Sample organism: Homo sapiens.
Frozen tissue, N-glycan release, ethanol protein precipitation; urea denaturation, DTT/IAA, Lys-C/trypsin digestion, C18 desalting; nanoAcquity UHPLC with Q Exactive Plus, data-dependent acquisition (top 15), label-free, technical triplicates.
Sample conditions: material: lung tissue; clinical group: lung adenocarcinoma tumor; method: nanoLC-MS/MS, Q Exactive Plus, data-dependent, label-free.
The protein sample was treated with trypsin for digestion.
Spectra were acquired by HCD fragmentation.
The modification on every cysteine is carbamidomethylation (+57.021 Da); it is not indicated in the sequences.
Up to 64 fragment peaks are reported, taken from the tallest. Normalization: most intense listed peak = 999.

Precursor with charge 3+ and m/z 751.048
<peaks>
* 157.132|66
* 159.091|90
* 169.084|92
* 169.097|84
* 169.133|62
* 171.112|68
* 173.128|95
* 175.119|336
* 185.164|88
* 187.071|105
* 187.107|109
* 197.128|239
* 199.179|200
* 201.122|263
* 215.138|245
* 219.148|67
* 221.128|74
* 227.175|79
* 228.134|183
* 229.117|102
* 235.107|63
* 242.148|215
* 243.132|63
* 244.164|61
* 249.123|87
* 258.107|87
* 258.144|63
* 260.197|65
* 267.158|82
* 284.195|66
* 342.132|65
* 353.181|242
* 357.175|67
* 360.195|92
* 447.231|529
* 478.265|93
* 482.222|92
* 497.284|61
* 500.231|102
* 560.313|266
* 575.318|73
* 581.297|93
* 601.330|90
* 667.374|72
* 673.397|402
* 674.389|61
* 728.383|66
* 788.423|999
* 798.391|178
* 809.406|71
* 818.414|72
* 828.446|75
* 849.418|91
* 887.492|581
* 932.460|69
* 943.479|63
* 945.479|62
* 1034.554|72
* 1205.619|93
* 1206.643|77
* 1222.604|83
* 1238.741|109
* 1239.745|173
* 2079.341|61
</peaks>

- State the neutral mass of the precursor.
  Evaluating 3 × (m/z − 1.00728) gives 2250.122 Da.

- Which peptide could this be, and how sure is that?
  EIQEVQAFTGNFVDLISGQR (secure, 99%)

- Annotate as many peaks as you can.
  * 175.12 = y1
* 360.20 = y3
* 447.23 = y4
* 560.31 = y5
* 673.40 = y6
* 788.42 = y7
* 887.49 = y8
* 1034.55 = y9
* 1205.62 = y11
* 243.13 = b2
* 500.23 = b4
* 798.39 = b7
* 945.48 = b8
* 818.41 = y15-NH3^2+
* 932.46 = y17-NH3^2+
* 353.18 = b3-H2O
* 482.22 = b4-H2O
* 581.30 = b5-H2O
* 215.14 = a2
* 173.13 = int. IS-CO
* 199.18 = int. LI-CO
* 201.12 = int. IS
* 221.13 = int. FT-CO
* 227.18 = int. LI
* 228.13 = int. VQ
* 229.12 = int. EV
* 242.15 = int. IQ
* 249.12 = int. FT
* 258.11 = int. QE
* 258.14 = int. ISG
* 357.18 = int. QEV

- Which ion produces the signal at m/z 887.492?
  The ion at m/z 887.492 is y8, corresponding to the last 8 residues (VDLISGQR), charge 1+.